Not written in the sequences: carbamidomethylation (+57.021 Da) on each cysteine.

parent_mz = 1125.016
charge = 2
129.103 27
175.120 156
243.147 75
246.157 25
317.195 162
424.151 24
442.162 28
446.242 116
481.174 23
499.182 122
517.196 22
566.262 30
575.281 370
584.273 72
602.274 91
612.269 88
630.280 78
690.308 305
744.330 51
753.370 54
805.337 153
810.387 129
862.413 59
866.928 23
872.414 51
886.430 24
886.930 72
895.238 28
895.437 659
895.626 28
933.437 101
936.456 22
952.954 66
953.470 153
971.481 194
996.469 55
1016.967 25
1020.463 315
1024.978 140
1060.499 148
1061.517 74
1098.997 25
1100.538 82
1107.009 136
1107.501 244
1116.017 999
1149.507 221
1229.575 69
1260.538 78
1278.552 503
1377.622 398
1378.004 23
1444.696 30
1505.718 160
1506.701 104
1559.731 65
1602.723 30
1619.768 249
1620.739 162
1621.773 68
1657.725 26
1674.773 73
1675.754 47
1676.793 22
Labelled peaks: 175.120 y1 +R, 246.157 y2 +A, 317.195 y3 +A, 446.242 y4 +E, 575.281 y5 +E, 690.308 y6 +D, 805.337 y7 +D, 933.437 y8 +K, 1020.463 y9 +S, 1149.507 y10 +E, 1278.552 y11 +E, 1377.622 y12 +V, 1505.718 y13 +K, 753.370 y13 2+, 1619.768 y14 +N, 810.387 y14 2+, 866.928 y15 2+ +I, 895.437 y16 2+ +G, 952.954 y17 2+ +D, 996.469 y18 2+ +S, 1024.978 y19 2+ +G, 1060.499 y20 2+ +A, 517.196 b6, 630.280 b7 +I, 744.330 b8 +N, 872.414 b9 +K, 971.481 b10 +V, 1100.538 b11 +E, 1229.575 b12 +E, 1444.696 b14 +SK, 1559.731 b15 +D, 1674.773 b16 +D, 566.262 y10-H2O 2+, 1260.538 y11-H2O, 1602.723 y14-NH3, 886.430 y16-H2O 2+, 886.930 y16-NH3 2+, 442.162 b5-H2O, 499.182 b6-H2O, 612.269 b7-H2O, 953.470 b10-H2O, 1657.725 b16-NH3, 1116.017 p-H2O 2+, 243.147 internal-NK
Peptide: EAGSDGINKVEESKDDEEAAR (very high, 99%)
Mods: none | Formula: C89H145N27O41 | Matched intensity: 84% | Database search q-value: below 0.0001 | Order taken from the database: none

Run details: This one is from Arabidopsis thaliana. Sample conditions: strain: Col-0; genotype: wild type; material: seedlings (cotyledons); treatment: lincomycin; time: 6 days after sowing; extract: soluble protein fraction. Protease used: trypsin. The experiment used Q Exactive as its mass spectrometer.